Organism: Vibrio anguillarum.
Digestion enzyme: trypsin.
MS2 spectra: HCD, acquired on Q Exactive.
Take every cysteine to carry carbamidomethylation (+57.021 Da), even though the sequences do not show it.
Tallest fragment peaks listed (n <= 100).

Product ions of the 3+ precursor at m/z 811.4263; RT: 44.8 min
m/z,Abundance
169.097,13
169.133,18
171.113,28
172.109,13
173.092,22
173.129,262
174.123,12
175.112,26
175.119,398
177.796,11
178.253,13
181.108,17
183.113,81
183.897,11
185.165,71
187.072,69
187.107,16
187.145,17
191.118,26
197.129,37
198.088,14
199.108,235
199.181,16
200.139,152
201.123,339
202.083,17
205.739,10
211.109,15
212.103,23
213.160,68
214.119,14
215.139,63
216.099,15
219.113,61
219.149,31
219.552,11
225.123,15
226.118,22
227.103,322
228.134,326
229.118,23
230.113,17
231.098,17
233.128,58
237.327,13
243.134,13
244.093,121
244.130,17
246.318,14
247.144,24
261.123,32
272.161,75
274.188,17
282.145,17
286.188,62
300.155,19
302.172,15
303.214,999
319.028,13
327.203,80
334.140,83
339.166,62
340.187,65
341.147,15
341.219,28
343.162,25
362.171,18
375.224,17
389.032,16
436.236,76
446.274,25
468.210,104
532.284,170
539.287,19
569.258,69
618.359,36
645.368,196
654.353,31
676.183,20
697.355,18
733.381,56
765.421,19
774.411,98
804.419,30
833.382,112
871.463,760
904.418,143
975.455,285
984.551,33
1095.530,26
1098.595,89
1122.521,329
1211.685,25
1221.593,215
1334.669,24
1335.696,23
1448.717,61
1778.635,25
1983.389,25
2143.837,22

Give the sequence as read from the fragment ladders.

A neutral mass of 2431.257 Da follows from the precursor at m/z 811.4263 with charge 3+.

The y-ion series, read from the C-terminus, with a start of 19.018 (water plus a proton):
y1 175.119: +156.101 = R
y2 303.214: +128.095 = K
y 532.284: +229.070 = perhaps D + N (order unknown)
y 645.368: +113.084 = L/I
y 774.411: +129.043 = E
y 871.463: +97.052 = P
y 984.551: +113.088 = L/I
y 1098.595: +114.044 = N
y 1211.685: +113.090 = L/I
From the last y ion up to MH+: 1220.58 = a gap, left open

b ions in order from the N-terminus, measured from a proton (1.007):
b 225.123: +224.116 = a gap, left open
b 282.145: +57.022 = G
b 339.166: +57.021 = G
b 468.210: +129.044 = E
b 833.382: +365.172 = a gap, left open
b 904.418: +71.036 = A
b 975.455: +71.037 = A
b 1122.521: +147.066 = F
b 1221.593: +99.072 = V
b 1334.669: +113.076 = L/I
b 1448.717: +114.048 = N

Reading, N- to C-terminus: <224.116>GGE<365.172>AAFVLNLPEL<229.070>KR (unresolved stretches are given as masses). Each L may be isoleucine.

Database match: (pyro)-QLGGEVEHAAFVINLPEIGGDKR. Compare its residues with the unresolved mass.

(pyro)-QL weighs 224.116, for the gap of 224.116.
VEH weighs 365.170, for the gap of 365.172.
GGD weighs 229.070, for the gap of 229.070.
The whole peptide comes to 2431.250 Da, against 2431.257 measured.

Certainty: 0.99
Peak assignments:
303.214,y2
871.463,y8
175.119,y1
201.123,int EV-CO
1122.521,b11
228.134,int IN
227.103,int PE
975.455,b10
199.108,int PE-CO
1221.593,b12
645.368,y6
532.284,y5
200.139,int IN-CO
904.418,b9
244.093,int GGE
833.382,b8
468.210,b5
774.411,y7
1098.595,y10
327.203,int VIN
436.236,y8^2
185.165,int VI-CO
187.072,int GE
569.258,int PEIGGD
213.160,int VI
340.187,int LPE
215.139,int EI-CO
339.166,b4
286.188,y2-NH3
1448.717,b14
219.113,int AF
197.129,a2
984.551,y9
219.149,int FV-CO
341.219,int INL
171.113,int LG
191.118,int AF-CO
343.162,int GGEV
1211.685,y11
247.144,int FV
1334.669,b13
229.118,int EV
300.155,int EIG
282.145,b3
244.130,int DK
211.109,int EV-H2O
225.123,b2
243.134,int EI